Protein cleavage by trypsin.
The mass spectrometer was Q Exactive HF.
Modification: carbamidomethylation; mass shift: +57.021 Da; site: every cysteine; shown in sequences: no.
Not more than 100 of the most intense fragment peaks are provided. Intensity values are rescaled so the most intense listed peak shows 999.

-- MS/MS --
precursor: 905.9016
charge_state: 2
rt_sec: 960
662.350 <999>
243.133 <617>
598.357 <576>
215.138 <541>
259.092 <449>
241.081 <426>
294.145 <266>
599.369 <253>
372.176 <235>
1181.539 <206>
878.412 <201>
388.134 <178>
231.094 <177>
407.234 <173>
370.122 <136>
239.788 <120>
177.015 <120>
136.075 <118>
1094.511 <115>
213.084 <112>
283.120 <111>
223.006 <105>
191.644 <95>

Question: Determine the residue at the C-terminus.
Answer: That is lysine (K).

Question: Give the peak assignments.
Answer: y2 at 294.15; y3 at 407.23; y6 at 662.35; y8 at 878.41; y10 at 1094.51; y11 at 1181.54; b2 at 243.13; b3 at 372.18; y6-CH4SO at 598.36; a2 at 215.14; internal EE-H2O at 241.08; internal EE at 259.09; internal EEE-H2O at 370.12; internal EEE at 388.13

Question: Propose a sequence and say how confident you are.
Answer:
1. IEEEESSESEPGTIM(ox)K (99%)